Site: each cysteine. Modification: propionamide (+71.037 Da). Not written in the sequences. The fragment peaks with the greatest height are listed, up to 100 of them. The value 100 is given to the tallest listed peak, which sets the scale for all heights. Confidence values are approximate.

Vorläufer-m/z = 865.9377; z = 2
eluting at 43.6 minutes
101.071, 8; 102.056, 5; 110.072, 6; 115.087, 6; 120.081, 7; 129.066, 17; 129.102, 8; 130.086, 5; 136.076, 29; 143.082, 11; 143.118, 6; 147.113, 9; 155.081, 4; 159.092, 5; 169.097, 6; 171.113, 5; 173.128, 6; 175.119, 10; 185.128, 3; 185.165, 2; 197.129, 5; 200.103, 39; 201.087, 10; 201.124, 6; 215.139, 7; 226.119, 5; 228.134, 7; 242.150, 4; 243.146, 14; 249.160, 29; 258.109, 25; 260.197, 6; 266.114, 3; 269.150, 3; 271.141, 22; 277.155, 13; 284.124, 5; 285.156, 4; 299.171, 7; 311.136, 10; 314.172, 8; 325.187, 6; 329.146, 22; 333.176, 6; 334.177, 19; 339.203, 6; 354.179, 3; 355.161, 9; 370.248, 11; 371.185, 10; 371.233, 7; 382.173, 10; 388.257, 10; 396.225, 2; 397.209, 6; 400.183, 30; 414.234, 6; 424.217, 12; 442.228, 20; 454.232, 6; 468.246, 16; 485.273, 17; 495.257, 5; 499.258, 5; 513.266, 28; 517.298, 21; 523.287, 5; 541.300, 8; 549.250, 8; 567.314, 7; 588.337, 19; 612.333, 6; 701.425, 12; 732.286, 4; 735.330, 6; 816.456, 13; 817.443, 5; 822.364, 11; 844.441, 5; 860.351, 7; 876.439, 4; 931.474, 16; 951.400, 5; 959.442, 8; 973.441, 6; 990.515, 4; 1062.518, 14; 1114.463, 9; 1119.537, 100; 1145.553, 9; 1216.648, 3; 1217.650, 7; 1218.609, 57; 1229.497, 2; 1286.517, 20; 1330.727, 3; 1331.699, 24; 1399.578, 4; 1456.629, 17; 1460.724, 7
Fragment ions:
- 147.11: y1 +K
- 260.20: y2 +I
- 388.26: y3 +Q
- 517.30: y4 +E
- 588.34: y5 +A
- 701.43: y6 +L
- 816.46: y7 +D
- 931.47: y8 +D
- 1062.52: y9 +M
- 1119.54: y10 +G
- 1218.61: y11 +V
- 1331.70: y12 +L
- 1460.72: y13 +E
- 143.08: b2 +AA
- 200.10: b3 +G
- 271.14: b4 +A
- 400.18: b5 +E
- 513.27: b6 +L
- 612.33: b7 +V
- 129.10: y1-H2O
- 130.09: y1-NH3
- 370.25: y3-H2O
- 371.23: y3-NH3
- 382.17: b5-H2O
- 495.26: b6-H2O
- 115.09: a2
- 243.15: a4
- 485.27: a6
- 129.07: int(AG)
- 185.13: int(LA)
- 201.09: int(AE)
- 242.15: int(QI)
- 258.11: int(EQ)
- 311.14: int(AEQ-H2O)
- 314.17: int(AEL)
- 329.15: int(AEQ)
- 442.23: int(LAEQ)
- 101.07: imm. Q
- 102.06: imm. E
Match: AAGAELVGMDDLAEQIK (confidence 0.99)
Mods: none; Formula: C73H123N19O27S; Theoretical neutral mass: 1729.8557 Da; Matched intensity: 59%; Bond coverage: 15 of 16; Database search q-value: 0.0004; Residues the ladder does not order: none

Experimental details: Enzymatic digestion was performed using trypsin. MS used: Q Exactive.